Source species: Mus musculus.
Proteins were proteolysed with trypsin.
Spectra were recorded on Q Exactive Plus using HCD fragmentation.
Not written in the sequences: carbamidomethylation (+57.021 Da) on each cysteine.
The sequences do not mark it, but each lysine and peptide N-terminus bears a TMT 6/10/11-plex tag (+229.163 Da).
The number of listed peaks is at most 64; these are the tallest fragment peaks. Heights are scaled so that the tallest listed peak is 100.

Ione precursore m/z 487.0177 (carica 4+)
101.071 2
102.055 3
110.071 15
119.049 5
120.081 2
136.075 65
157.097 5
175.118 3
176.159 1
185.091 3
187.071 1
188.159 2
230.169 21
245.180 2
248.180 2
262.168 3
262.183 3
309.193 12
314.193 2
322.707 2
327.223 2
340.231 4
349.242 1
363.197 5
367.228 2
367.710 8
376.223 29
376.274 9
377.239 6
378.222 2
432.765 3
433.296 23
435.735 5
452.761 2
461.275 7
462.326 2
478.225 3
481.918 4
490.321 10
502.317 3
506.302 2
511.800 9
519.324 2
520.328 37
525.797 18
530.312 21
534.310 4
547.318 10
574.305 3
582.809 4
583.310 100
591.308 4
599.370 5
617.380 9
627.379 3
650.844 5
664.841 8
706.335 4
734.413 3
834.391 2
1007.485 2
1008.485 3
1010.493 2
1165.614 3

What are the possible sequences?
HRLDLGEDYPSGK
Probability correct: 99%

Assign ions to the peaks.
376.274 y1; 433.296 y2; 520.328 y3; 617.380 y4; 309.193 y4++; 367.228 b1; 262.168 b2++; 376.223 b4++; 432.765 b5++; 461.275 b6++; 525.797 b7++; 1165.614 b8; 583.310 b8++; 664.841 b9++; 502.317 y3-H2O; 599.370 y4-H2O; 1007.485 y7-NH3; 506.302 b2-NH3; 734.413 b4-NH3; 367.710 b4-NH3++; 452.761 b6-NH3++; 574.305 b8-H2O++; 157.097 int PS-CO; 185.091 int PS; 187.071 int GE; 102.055 immonium E; 110.071 immonium H; 136.075 immonium Y; 230.169 intact tag